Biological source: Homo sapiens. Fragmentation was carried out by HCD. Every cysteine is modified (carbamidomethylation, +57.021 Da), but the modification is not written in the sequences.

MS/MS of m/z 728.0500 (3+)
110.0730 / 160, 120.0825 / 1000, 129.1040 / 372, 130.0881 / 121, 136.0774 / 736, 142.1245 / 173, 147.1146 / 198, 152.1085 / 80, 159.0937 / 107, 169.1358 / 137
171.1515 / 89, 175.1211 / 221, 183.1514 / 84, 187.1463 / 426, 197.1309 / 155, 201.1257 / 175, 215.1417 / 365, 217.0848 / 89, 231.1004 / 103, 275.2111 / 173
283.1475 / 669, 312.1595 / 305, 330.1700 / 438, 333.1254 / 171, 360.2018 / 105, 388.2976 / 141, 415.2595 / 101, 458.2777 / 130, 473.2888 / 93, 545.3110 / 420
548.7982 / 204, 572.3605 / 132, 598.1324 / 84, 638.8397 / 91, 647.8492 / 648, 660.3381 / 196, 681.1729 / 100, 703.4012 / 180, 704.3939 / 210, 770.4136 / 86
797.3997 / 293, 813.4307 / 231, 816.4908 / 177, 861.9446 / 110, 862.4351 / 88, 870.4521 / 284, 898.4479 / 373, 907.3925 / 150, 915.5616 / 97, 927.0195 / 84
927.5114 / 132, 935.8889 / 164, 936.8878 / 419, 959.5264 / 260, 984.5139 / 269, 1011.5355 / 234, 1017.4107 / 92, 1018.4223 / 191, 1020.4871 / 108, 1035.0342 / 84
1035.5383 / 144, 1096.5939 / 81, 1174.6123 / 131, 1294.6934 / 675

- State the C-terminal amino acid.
  Lysine, K.

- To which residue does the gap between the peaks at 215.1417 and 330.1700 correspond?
  The distance between the peaks is 115.0283, which fits the residue mass of aspartate (D), 115.0269.

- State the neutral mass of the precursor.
  It comes to 2181.128 Da, via (m/z − 1.00728) × 3.

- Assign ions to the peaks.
  1294.6934 y(12)+, 647.8492 y(12)++, 330.1700 b(3)+, 187.1463 a(2)+, 129.1040 y(1)-H2O+, 215.1417 b(2)+, 312.1595 b(3)-H2O+, 870.4521 y(16)++, 984.5139 y(18)++, 959.5264 y(9)+, 813.4307 y(15)++, 704.3939 y(13)++, 548.7982 y(10)++, 147.1146 y(1)+, 660.3381 b(13)-H2O++, 275.2111 y(2)+, 333.1254 int(NSM), 110.0730 Imm-H, 197.1309 b(2)-H2O+, 1035.5383 y(19)++ isotope, 388.2976 y(3)+, 130.0881 y(1)-NH3+, 861.9446 y(16)-NH3++, 638.8397 y(12)-H2O++, 1035.0342 y(19)++, 1096.5939 y(10)+

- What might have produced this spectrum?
  LTDLNSMIPTHGGDINDIKK
Estimated confidence: 0.99

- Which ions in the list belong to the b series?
  b2 and b3.

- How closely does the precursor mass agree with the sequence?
  Theoretical m/z = 728.0439, thus error = +8.3 ppm.